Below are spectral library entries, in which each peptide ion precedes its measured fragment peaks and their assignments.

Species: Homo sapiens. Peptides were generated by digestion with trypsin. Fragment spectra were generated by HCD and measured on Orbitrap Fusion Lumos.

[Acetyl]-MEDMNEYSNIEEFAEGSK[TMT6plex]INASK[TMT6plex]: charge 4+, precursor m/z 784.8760
120.08 76% imm. F
136.08 22% imm. Y
146.06 19% a1+
174.06 23% b1+
178.32 27%
178.34 14%
199.07 9%
202.08 9% SN internal
227.07 23% ED-H2O internal
230.17 46% whole tag
244.09 12% NE internal
245.08 43% ED internal
248.18 15%
303.10 11% b2+
376.28 34% y1+
390.20 13%
407.16 8% NEY internal
418.13 45% b3+
463.31 32% y2+
490.16 9% EDMN internal
491.30 18%
502.32 9% GSK[TMT6plex] internal
534.35 24% y3+
549.17 11% b4+
559.87 21% y6++
603.39 18% y7++
616.30 9%
623.39 8% y8-NH3++
631.37 14%
631.90 100% y8++
648.39 45% y4+
687.33 20%
687.91 9% y9-NH3++
695.92 8%
696.42 68% y9++
707.42 8%
731.94 84% y10++
761.47 23% y5+
790.77 7%
791.43 16%
792.25 26% b6+
800.42 29%
805.47 63% y11++
833.46 8%
851.81 9%
860.98 8% y12-H2O++
861.48 13% y12-NH3++
869.99 43% y12++
898.54 11%
899.54 12%
901.16 8%
910.45 9%
911.46 11%
925.50 10% y13-H2O++
926.01 14% y13-NH3++
934.51 67% y13++
947.49 8%
949.48 7%
991.06 11% y14++
1024.54 9%
1048.07 8% y15++
1091.59 16% y16++
1095.57 8%
1106.64 8%
Confidence: 0.99

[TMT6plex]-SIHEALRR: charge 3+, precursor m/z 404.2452
110.07 98% imm. H
112.09 9% imm. R-NH3
115.09 7%
116.07 6%
120.08 10%
136.08 20%
157.11 5% y1-H2O+
158.09 11% y1-NH3+
175.12 71% y1+
178.32 6%
178.34 13%
193.10 12%
222.66 7% y3++
230.17 100% whole tag
251.15 8% IH internal
258.17 17% y4++
261.85 8%
270.18 9%
271.18 12%
284.18 20% b3++
289.21 11% a1+
313.24 6%
314.19 6% y2-NH3+
317.20 43% b1+
323.74 11%
330.19 10%
330.27 6%
333.20 9%
337.73 19%
348.70 17% b4++
359.24 5%
363.20 5%
367.27 6%
376.28 15%
382.71 10% y6-NH3++
382.93 6%
384.22 8% b5++
386.26 7%
386.73 6%
391.22 7% y6++
398.57 8% parent-NH3+++
402.29 24% a2+
412.28 6% b2-H2O+
427.28 12% y3-NH3+
430.29 70% b2+
433.30 13%
440.26 10%
470.28 6% EALR internal
472.79 5%
487.31 6%
488.28 6%
491.28 6%
498.32 20% y4-NH3+
515.34 7% y4+
527.31 9%
527.81 20%
539.35 6% a3+
567.34 12% b3+
584.35 8%
591.29 6%
627.36 19% y5-NH3+
642.34 6%
696.39 6% b4+
764.42 5% y6-NH3+
Confidence: 0.99